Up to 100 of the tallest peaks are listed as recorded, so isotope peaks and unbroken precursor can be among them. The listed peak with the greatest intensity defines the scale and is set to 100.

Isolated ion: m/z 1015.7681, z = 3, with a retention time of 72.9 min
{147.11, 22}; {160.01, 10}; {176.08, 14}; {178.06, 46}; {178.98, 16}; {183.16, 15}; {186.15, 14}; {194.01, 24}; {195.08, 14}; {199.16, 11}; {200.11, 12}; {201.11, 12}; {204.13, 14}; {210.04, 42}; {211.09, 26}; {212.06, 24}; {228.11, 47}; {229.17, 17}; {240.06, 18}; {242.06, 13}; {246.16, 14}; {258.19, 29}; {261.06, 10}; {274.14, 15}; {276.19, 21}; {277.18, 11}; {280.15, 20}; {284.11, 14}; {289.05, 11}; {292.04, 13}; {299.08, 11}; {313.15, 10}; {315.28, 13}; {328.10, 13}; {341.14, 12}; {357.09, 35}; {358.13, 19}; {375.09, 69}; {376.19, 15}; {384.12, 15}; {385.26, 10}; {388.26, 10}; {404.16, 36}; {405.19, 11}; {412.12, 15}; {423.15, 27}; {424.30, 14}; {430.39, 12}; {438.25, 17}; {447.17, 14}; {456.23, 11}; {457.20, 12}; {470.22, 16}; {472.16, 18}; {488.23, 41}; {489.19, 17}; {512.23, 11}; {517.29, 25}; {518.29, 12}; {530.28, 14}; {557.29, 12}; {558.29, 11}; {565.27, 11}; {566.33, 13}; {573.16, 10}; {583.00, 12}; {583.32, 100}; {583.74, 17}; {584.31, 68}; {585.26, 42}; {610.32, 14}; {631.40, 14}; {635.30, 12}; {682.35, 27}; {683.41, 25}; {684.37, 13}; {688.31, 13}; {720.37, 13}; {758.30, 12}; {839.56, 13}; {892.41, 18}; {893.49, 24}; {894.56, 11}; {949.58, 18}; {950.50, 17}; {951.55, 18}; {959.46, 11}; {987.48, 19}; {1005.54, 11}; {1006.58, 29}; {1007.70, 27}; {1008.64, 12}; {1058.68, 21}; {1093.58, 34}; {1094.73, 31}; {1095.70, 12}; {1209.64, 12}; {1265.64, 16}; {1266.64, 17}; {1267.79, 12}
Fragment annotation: 147.11 = y1 +K, 276.19 = y2 +E, 423.15 = y3 +F, 583.32 = y4 +C[Carbamidomethyl], 682.35 = y5 +V, 892.41 = y7 +PL, 949.58 = y8 +G, 1006.58 = y9 +G, 1093.58 = y10 +S, 1265.64 = y12 +GD, 246.16 = b2 +[Carbamidomethyl]-ST, 375.09 = b3 +E, 488.23 = b4 +L, 258.19 = y2-H2O, 565.27 = y4-H2O, 228.11 = b2-H2O, 357.09 = b3-H2O, 470.22 = b4-H2O, 758.30 = b7-H2O, 376.19 = b3 isotope, 489.19 = b4 isotope
Interpretation: [Carbamidomethyl]-STELC[Carbamidomethyl]AGDLAGGTDSC[Carbamidomethyl]QGDSGGPLVC[Carbamidomethyl]FEK 40%
Observed mass: 3044.282 Da

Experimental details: The peptides result from digestion with trypsin. Fragmentation = HCD. MS2 resolution: low (0.5 m/z tolerance).